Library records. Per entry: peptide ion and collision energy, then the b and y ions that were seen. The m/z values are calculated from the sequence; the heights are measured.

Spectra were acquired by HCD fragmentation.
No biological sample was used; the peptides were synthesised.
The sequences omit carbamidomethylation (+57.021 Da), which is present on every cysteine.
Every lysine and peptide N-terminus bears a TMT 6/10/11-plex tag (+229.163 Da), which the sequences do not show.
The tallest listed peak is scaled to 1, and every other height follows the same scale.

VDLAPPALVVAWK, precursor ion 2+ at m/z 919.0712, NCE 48
329.239   0.120 [b1+]
376.276   0.130 [y1+]
444.266   1.000 [b2+]
557.350   0.210 [b3+]
562.355   0.090 [y2+]
628.387   0.180 [b4+]
633.392   0.080 [y3+]
725.440   0.010 [b5+]
732.461   0.040 [y4+]
831.529   0.010 [y5+]
893.529   0.020 [b7+]

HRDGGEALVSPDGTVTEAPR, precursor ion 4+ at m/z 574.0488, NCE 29
175.119   0.050 [y1+]
272.172   0.050 [y2+]
287.153   0.020 [y5++]
319.682   0.010 [b3++]
336.687   0.010 [y6++]
343.209   0.110 [y3+]
417.893   0.010 [b10+++]
441.225   0.010 [b6++]
472.251   0.140 [y4+]
476.744   0.080 [b7++]
521.762   0.040 [y10++]
533.286   0.260 [b8++]
541.276   0.030 [b14+++]
573.299   0.570 [y5+]
574.299   1.000 [b15+++]
582.820   0.350 [b9++]
607.981   0.010 [b16+++]
626.336   0.420 [b10++]
638.357   0.010 [b3+]
672.367   0.130 [y6+]
732.376   0.140 [b12++]
760.886   0.130 [b13++]
773.415   0.030 [y7+]
811.410   0.130 [b14++]
830.437   0.050 [y8+]
881.443   0.010 [b6+]
945.464   0.030 [y9+]
952.480   0.020 [b7+]
1042.516   0.030 [y10+]
1065.564   0.030 [b8+]
1164.632   0.030 [b9+]
1251.664   0.020 [b10+]

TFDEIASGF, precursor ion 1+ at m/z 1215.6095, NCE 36
331.218   0.200 [b1+]
478.286   0.110 [b2+]
593.313   0.980 [b3+]
722.356   1.000 [b4+]
835.440   0.260 [b5+]
906.477   0.130 [b6+]
993.509   0.040 [b7+]
1050.531   0.040 [b8+]

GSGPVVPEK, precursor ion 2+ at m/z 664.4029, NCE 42
287.192   0.100 [b1+]
374.224   0.180 [b2+]
376.276   0.520 [y1+]
431.245   0.240 [b3+]
505.318   0.070 [y2+]
528.298   0.080 [b4+]
602.371   1.000 [y3+]
627.366   0.710 [b5+]
701.440   0.160 [y4+]
726.435   0.510 [b6+]
952.530   0.050 [b8+]

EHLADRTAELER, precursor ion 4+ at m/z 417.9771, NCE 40
175.119   0.510 [y1+]
248.639   0.120 [b2++]
304.162   0.080 [y2+]
305.182   0.030 [b3++]
340.700   0.020 [b4++]
359.213   1.000 [b1+]
398.214   0.030 [b5++]
417.246   0.170 [y3+]
437.741   0.180 [y7++]
476.264   0.010 [b6++]
495.254   0.060 [y8++]
496.272   0.500 [b2+]
530.773   0.280 [y9++]
546.288   0.100 [y4+]
587.315   0.100 [y10++]
609.356   0.020 [b3+]
617.325   0.160 [y5+]
626.828   0.020 [b9++]
680.393   0.010 [b4+]
718.373   0.170 [y6+]
795.420   0.020 [b5+]

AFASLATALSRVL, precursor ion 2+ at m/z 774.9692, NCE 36
132.102   0.079 [y1+]
231.170   0.158 [y2+]
301.207   1.000 [b1+]
387.271   0.053 [y3+]
448.276   0.579 [b2+]
474.303   0.079 [y4+]
519.313   0.368 [b3+]
606.345   0.368 [b4+]
624.869   0.342 [y12++]
659.888   0.684 [b11++]
709.422   0.316 [b12++]
719.429   0.342 [b5+]
759.472   0.132 [y7+]
790.466   0.421 [b6+]
830.509   0.237 [y8+]
891.514   0.290 [b7+]
943.594   0.105 [y9+]
962.551   0.237 [b8+]
1030.625   0.368 [y10+]
1075.635   0.105 [b9+]
1101.663   0.368 [y11+]
1162.667   0.079 [b10+]
1248.731   0.526 [y12+]

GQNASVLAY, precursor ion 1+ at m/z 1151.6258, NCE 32
287.192   0.060 [b1+]
415.250   0.140 [b2+]
529.293   0.320 [b3+]
600.330   0.400 [b4+]
687.362   1.000 [b5+]
786.431   0.910 [b6+]
899.515   0.820 [b7+]
970.552   0.410 [b8+]

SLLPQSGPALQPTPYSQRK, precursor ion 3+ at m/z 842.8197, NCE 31
317.202   0.090 [b1+]
376.276   0.060 [y1+]
430.286   0.300 [b2+]
504.295   0.090 [y6++]
543.370   0.880 [b3+]
603.346   0.320 [y8++]
640.423   0.020 [b4+]
667.375   0.100 [y9++]
723.917   0.060 [y10++]
747.467   0.020 [y4+]
768.482   0.140 [b5+]
807.962   0.130 [y12++]
836.473   0.150 [y13++]
855.514   0.110 [b6+]
879.989   0.120 [y14++]
912.535   0.270 [b7+]
944.018   0.040 [y15++]
992.544   1.000 [y16++]
1007.584   0.170 [y6+]
1009.588   0.010 [b8+]
1049.086   0.120 [y17++]
1076.092   0.020 [b18++]
1080.625   0.130 [b9+]
1105.628   0.060 [y18++]
1108.631   0.040 [y7+]
1193.709   0.100 [b10+]
1205.684   0.680 [y8+]
1321.768   0.100 [b11+]
1333.743   0.130 [y9+]
1446.827   0.040 [y10+]
1517.864   0.010 [y11+]
1519.868   0.010 [b13+]
1614.917   0.010 [y12+]
1671.938   0.010 [y13+]

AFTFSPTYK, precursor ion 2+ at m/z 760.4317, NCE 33
301.207   0.660 [b1+]
369.223   0.040 [y4++]
376.276   0.780 [y1+]
448.276   0.470 [b2+]
539.339   0.170 [y2+]
549.323   0.390 [b3+]
640.387   0.060 [y3+]
696.392   0.420 [b4+]
737.440   1.000 [y4+]
783.424   0.660 [b5+]
824.472   0.510 [y5+]
971.540   0.310 [y6+]
981.524   0.110 [b7+]
1072.588   0.250 [y7+]
1219.656   0.280 [y8+]